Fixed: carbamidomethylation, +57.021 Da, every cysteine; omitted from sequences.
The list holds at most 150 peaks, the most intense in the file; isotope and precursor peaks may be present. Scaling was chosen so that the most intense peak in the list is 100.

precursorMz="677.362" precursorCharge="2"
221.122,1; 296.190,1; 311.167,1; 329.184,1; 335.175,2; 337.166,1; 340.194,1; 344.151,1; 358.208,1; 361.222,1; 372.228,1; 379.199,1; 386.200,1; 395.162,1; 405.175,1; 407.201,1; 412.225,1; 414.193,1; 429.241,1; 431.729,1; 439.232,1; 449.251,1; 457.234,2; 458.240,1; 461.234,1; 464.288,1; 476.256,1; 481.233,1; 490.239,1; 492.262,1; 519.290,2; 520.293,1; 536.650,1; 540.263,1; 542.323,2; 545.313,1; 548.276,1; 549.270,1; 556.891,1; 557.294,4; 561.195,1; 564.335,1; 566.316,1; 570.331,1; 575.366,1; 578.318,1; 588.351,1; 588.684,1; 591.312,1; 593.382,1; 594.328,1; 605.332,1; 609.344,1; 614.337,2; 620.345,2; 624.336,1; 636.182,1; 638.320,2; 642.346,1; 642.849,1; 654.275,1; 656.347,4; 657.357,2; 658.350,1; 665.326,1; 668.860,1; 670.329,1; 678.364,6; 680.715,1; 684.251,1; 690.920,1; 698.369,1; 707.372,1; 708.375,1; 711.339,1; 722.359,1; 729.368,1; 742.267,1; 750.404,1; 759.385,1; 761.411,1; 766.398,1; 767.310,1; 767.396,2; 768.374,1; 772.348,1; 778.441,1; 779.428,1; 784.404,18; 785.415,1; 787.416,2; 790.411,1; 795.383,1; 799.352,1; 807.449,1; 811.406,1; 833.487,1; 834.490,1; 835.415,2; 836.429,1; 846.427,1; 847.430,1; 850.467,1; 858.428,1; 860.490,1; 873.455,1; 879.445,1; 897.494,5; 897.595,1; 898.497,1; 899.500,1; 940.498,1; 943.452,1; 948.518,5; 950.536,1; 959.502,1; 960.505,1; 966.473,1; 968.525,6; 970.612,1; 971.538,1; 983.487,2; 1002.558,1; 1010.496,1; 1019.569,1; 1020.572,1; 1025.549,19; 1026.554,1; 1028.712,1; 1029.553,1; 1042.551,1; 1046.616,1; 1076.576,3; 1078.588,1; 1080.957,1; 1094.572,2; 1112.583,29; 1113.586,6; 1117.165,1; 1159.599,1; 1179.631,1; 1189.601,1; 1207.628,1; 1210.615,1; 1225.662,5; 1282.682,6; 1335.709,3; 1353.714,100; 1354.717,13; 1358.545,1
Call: AGISGAIQHLAGMK, probability 99%
Mods: none; Calculated monoisotopic mass: 1352.7235 Da; Bond coverage: 13 of 13; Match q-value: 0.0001; From protein: Probable electron transfer flavoprotein subunit alpha (PDIGIT_LOCUS7168, A0A9W4XJD6); Location: 294-307; Residues whose order the peaks leave open: none
Explained peaks: 1353.714: precursor; 1112.583: y11; 1025.549: y10; 784.404: y7; 1354.717: precursor iso1; 1113.586: y11 iso1; 968.525: y9; 1282.682: y13; 948.518: b10; 1225.662: y12; 897.494: y8; 656.347: y6; 1076.576: b12; 767.396: y7-NH3; 1094.572: y11-H2O; 542.323: a7; 519.290: y5; 457.234: b6; 335.175: y3; 1207.628: b13; 698.369: b8; 311.167: b4-H2O; 520.293: y5 iso1; 429.241: a6; 570.331: b7; 329.184: b4; 548.276: y11-NH3 2+; 668.860: precursor-NH3 2+; 358.208: a5; 476.256: y9-NH3 2+; 386.200: b5; 1026.554: y10 iso1; 898.497: y8 iso1; 1019.569: b11; 1189.601: b13-H2O; 458.240: b6 iso1; 439.232: b6-H2O; 1020.572: b11 iso1; 449.251: y8 2+

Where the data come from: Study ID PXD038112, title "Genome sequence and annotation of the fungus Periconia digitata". Species sampled: Periconia digitata. The digest was prepared with trypsin. Acquisition instrument: timsTOF Pro.